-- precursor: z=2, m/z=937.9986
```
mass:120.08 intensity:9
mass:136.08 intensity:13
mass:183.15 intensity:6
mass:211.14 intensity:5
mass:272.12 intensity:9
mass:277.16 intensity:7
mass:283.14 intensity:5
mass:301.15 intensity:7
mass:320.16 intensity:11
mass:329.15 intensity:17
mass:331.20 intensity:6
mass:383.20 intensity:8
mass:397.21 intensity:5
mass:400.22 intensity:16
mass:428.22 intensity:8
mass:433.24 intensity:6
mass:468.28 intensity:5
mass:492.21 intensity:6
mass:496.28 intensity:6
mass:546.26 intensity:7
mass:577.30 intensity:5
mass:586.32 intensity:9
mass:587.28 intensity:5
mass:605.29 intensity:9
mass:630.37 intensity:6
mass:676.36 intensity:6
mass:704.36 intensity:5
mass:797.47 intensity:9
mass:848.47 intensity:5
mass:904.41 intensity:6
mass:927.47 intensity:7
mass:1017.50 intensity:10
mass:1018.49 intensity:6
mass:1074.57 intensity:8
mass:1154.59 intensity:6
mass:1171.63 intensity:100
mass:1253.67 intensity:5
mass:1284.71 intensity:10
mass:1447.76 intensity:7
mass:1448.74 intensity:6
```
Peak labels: 1171.63: y10, 329.15: b4, 400.22: a5, 136.08: imm. Y, 320.16: internal-GVY, 1284.71: y11, 586.32: y10 2+, 272.12: b3, 120.08: imm. F, 1074.57: y9, 428.22: b5, 301.15: a4, 1447.76: y12, 546.26: internal-PEAFT, 277.16: internal-YL, 676.36: a7, 433.24: internal-GVYL, 1154.59: y10-NH3, 183.15: internal-LP-CO, 630.37: y5, 848.47: y7, 211.14: internal-LP, 704.36: b7
Peptide matches: {"VGDGVYLPPEAFTFNIK[+8.0142]": 0.99}
Theoretical neutral mass: 1873.9705 Da
Share of listed intensity explained: 73%
Backbone bonds with an ion: 8 of 16
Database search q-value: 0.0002
From protein: DNA (cytosine-5)-methyltransferase 1 (DNMT1, P26358)
Position in protein: 935-951

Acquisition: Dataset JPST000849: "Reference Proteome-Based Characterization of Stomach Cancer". The sample is from Homo sapiens. Protease used: trypsin. Mass spectrometer: Q Exactive. Fragmentation method: HCD.